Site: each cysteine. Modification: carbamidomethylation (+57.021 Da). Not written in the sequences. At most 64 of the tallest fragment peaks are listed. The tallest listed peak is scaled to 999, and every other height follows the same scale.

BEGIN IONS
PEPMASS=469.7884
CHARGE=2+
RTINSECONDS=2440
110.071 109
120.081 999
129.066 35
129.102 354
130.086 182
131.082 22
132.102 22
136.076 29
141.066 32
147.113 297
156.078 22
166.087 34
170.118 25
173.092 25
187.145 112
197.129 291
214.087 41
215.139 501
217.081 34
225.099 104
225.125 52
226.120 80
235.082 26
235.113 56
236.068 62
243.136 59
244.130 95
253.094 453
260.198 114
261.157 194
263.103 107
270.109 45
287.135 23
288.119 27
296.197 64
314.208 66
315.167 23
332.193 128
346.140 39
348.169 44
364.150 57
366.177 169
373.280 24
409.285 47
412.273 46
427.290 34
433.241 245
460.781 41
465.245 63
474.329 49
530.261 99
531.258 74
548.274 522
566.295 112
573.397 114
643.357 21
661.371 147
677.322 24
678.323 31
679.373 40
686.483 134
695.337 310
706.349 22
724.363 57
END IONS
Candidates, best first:
1) DHIVTIIK [99%]
PTMs: none | Elemental formula: C43H75N11O12 | Calculated mass: 937.5597 Da | Mass error: +2.7 ppm | Intensity explained: 37% | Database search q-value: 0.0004 | Taxon: Danio rerio | Termini: one end was not made by the enzyme | Residues whose order the peaks leave open: none
Assignments: imm H at 110.071, y1-H2O at 129.102, y1-NH3 at 130.086, y1 at 147.113, a2 at 225.099, b2-H2O at 235.082, b2 at 253.094, y2 at 260.198, internal IVT-H2O at 296.197, internal IVT at 314.208, b3-H2O at 348.169, b3 at 366.177, y3 at 373.280, y7++ at 412.273, internal IVTI at 427.290, prec-H2O++ at 460.781, b4 at 465.245, y4 at 474.329, b5 at 566.295, y5 at 573.397, b6-H2O at 661.371, b6 at 679.373, y6 at 686.483

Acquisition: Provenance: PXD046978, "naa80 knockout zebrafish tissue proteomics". Source organism: Danio rerio. Sample details: material: gut; genotype: wild type. The sample was digested using trypsin. Run on Orbitrap Exploris 480, fragmented with HCD.